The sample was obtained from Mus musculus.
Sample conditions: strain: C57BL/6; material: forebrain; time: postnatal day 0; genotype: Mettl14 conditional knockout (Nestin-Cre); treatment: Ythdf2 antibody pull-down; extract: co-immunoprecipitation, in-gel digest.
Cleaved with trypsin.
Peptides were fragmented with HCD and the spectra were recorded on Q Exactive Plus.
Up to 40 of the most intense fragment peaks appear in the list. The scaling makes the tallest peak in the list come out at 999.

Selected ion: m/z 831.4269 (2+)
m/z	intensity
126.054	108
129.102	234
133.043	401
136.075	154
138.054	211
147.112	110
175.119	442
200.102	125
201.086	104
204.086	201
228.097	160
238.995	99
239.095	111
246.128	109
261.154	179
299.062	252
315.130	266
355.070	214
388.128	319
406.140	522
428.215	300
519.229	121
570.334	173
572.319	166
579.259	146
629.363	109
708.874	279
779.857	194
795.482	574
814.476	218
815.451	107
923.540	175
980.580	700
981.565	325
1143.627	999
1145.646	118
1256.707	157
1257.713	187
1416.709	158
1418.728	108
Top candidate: (cam)-STC(cam)IYGGAPKGPQIR
Match probability: 70%
Fragment annotation: 175.119 y1 | 570.334 y5 | 795.482 y7 | 923.540 y9 | 1143.627 y11 | 572.319 y11++ | 1256.707 y12 | 708.874 y13++ | 406.140 b3 | 228.097 b2-H2O | 388.128 b3-H2O | 133.043 C(cam) immonium | 136.075 Y immonium | 1257.713 y12 M+1